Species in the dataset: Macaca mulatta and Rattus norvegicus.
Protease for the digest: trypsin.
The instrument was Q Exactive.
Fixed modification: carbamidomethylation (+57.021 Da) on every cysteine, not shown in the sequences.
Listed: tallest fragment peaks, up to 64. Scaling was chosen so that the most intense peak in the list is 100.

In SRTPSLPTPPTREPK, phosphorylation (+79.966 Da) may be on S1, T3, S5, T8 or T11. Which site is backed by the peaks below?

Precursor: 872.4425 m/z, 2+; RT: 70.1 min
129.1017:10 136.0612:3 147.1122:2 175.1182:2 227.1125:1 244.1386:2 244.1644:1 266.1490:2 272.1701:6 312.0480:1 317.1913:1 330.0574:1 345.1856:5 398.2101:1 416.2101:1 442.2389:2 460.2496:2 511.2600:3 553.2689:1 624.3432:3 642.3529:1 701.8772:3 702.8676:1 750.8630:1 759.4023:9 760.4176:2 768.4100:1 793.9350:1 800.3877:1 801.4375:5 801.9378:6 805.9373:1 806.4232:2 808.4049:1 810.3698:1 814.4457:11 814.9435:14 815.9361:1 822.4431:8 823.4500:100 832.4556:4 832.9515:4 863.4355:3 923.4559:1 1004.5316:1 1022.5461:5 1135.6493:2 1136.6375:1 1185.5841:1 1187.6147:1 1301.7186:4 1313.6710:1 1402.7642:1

The peptide is SRTPS(+79.97)LPTPPTREPK; the site is S5. b3+ at 345.1856 and b4+ at 442.2389 will fit S5 but will not fit T3. Compatible with y9+ at 1022.5461 and y10+ at 1135.6493: S5. Not compatible: T8. The site that agrees with b2+ at 244.1386, b3+ at 345.1856 and b4+ at 442.2389 is S5 and not S1.

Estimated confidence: 85%
Not ruled out: SRTPSLPT(+79.97)PPTREPK - 15%
Explained peaks, assuming the first: 823.4500 -> precursor-H3PO4++, 129.1017 -> y1-H2O+, 822.4431 -> b8-H3PO4+, 1022.5461 -> y9+, 345.1856 -> b3+, 1301.7186 -> y12-H3PO4+, 511.2600 -> b5-H3PO4+, 863.4355 -> precursor-H2O++, 701.8772 -> b13-H3PO4++, 624.3432 -> b6-H3PO4+, 1135.6493 -> y10+, 244.1386 -> b2+, 442.2389 -> b4+, 460.2496 -> b9-H3PO4++, 147.1122 -> y1+, 750.8630 -> b13++, 244.1644 -> y2+, 317.1913 -> a3+, 227.1125 -> b2-NH3+